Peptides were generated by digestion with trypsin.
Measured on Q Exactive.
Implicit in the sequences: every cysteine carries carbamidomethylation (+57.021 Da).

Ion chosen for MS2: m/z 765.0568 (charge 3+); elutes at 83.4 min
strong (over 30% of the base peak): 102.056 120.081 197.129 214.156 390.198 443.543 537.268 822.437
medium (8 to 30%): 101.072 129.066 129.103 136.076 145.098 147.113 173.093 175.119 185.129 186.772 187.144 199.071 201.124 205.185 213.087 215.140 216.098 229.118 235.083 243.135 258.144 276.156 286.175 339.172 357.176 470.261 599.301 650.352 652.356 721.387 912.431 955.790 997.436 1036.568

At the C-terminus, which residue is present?
It is lysine (K).

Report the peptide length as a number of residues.
It has 20 residues.

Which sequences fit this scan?
QIDLEEASELETITALFNEK (prob. 99%)

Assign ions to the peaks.
- 147.113: y1
- 276.156: y2
- 390.198: y3
- 537.268: y4
- 650.352: y5
- 721.387: y6
- 822.437: y7
- 1036.568: y9
- 357.176: b3
- 470.261: b4
- 599.301: b5
- 129.103: y1-H2O
- 258.144: y2-H2O
- 101.072: a1
- 214.156: a2
- 145.098: int TA-CO
- 173.093: int TA
- 185.129: int AL
- 187.144: int TI-CO
- 197.129: int TI-H2O
- 201.124: int ID-CO
- 215.140: int TI
- 229.118: int ID
- 243.135: int LE
- 286.175: int ITA
- 102.056: Imm-E
- 120.081: Imm-F

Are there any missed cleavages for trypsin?
No missed cleavages.

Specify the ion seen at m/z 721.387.
Assignment for m/z 721.387: y6, i.e. the last 6 residues (ALFNEK), charge 1+.